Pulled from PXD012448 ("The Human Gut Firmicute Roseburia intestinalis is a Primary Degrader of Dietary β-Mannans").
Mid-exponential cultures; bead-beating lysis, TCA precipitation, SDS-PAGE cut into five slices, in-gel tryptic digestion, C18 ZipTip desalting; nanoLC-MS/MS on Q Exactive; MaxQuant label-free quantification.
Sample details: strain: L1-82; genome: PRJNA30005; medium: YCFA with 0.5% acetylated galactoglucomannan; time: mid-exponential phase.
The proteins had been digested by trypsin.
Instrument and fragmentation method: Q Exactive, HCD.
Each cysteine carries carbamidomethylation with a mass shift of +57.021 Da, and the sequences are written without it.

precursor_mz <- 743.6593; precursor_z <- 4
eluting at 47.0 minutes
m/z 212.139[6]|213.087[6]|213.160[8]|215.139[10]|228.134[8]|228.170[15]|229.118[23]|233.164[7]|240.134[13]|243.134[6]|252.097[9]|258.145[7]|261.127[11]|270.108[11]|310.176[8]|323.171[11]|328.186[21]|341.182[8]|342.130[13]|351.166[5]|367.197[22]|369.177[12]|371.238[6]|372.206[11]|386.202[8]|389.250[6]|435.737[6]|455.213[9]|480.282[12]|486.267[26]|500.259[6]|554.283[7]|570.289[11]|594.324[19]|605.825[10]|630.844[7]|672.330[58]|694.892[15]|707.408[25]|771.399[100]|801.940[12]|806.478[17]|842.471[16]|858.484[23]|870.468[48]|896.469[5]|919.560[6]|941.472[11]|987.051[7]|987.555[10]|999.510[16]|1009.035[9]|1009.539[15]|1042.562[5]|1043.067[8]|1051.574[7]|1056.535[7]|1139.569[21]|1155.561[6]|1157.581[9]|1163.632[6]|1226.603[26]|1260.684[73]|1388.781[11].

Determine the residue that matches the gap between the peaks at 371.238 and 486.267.
Gap 115.029: asparagine (N) with deamidation, residue mass 115.027.

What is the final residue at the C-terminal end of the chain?
Residue: lysine (K).

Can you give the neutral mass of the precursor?
Result 2970.608 Da; calc: (m/z − 1.00728) × 4.

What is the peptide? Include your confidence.
TIRN[+0.9840]GEVVEGTVIDVKPDEIVLNIGYK (secure)

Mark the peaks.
[(310.176, "y2 +YK"), (367.197, "y3 +G"), (480.282, "y4 +I"), (594.324, "y5 +N"), (707.408, "y6 +L"), (806.478, "y7 +V"), (919.560, "y8 +I"), (1163.632, "y10 +DE"), (1260.684, "y11 +P"), (630.844, "y11(2+)"), (1388.781, "y12 +K"), (694.892, "y12(2+)"), (801.940, "y14(2+) +DV"), (858.484, "y15(2+) +I"), (987.051, "y18(2+) +GTV"), (1051.574, "y19(2+) +E"), (215.139, "b2 +TI"), (371.238, "b3 +R"), (486.267, "b4 +N[+0.9840]"), (672.330, "b6 +GE"), (771.399, "b7 +V"), (386.202, "b7(2+)"), (870.468, "b8 +V"), (435.737, "b8(2+)"), (999.510, "b9 +E"), (500.259, "b9(2+)"), (1056.535, "b10 +G"), (1157.581, "b11 +T"), (1042.562, "y19-H2O(2+)"), (1043.067, "y19-NH3(2+)"), (1139.569, "b11-H2O"), (570.289, "b11-H2O(2+)"), (896.469, "b17-NH3(2+)"), (842.471, "a8"), (213.087, "PD internal"), (213.160, "VI internal"), (228.134, "LN internal"), (228.170, "VK internal"), (229.118, "EV internal"), (240.134, "GTV-H2O internal"), (243.134, "EI internal"), (258.145, "GTV internal"), (328.186, "EVV internal"), (341.182, "KPD internal"), (342.130, "PDE internal"), (455.213, "PDEI internal"), (554.283, "PDEIV internal"), (987.555, "y18(2+) isotope")]

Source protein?
30S ribosomal protein S1 (rps1, C7GDH9), residues 16 to 42.

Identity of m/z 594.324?
The identity of the m/z 594.324 peak is y5: the last 5 residues (NIGYK), charge 1+.

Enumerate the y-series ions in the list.
y2, y3, y4, y5, y6, y7, y8, y10, y11, y12, y14, y15, y18 and y19.